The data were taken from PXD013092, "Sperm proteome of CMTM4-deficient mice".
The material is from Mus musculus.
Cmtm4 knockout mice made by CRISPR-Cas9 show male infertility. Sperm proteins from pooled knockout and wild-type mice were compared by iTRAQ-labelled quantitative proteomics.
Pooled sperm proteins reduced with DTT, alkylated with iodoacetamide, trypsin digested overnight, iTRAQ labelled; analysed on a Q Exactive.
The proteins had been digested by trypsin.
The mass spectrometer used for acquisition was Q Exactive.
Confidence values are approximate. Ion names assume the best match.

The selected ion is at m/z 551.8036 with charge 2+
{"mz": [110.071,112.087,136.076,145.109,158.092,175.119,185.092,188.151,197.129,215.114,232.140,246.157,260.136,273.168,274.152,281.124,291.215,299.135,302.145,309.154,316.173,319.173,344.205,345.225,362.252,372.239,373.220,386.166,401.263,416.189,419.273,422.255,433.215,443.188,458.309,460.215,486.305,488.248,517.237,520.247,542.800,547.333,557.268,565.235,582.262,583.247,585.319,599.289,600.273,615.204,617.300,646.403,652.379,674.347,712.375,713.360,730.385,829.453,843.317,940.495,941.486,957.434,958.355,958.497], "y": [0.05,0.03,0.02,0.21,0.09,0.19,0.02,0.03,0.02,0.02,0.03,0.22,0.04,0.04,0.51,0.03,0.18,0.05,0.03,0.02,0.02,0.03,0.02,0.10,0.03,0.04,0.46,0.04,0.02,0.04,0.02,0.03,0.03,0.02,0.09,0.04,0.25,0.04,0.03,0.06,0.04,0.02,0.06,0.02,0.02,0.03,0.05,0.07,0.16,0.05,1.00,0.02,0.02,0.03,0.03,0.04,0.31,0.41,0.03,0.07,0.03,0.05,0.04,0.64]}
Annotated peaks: imm. R-NH3 112.087 | whole tag 145.109 | y1-NH3 158.092 | y1 175.119 | internal-PS 185.092 | y2-NH3 215.114 | y2 232.140 | a1 246.157 | b1 274.152 | internal-PSN-H2O 281.124 | internal-PSN 299.135 | y3-NH3 302.145 | y6++ 309.154 | y3 319.173 | a2 345.225 | b2 373.220 | internal-PSNS 386.166 | y4-NH3 416.189 | y4 433.215 | internal-PSNSG 443.188 | a3 458.309 | b3 486.305 | y5 520.247 | precursor-H2O++ 542.800 | y6-H2O 599.289 | y6-NH3 600.273 | y6 617.300 | b5-H2O 652.379 | y7-H2O 712.375 | y7-NH3 713.360 | y7 730.385 | y8 829.453
ID: (+144.10)-EVLPSNSGR
Assignment confidence: 0.99
Modified residues: an iTRAQ 4-plex tag on the N-terminus
Theoretical neutral mass: 1101.5900 Da
Precursor error: +2.4 ppm
Explained intensity: 72%
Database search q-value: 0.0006
Taxon: Mus musculus
Neutral mass: 1101.593 Da
Order not fixed by the main ion series: none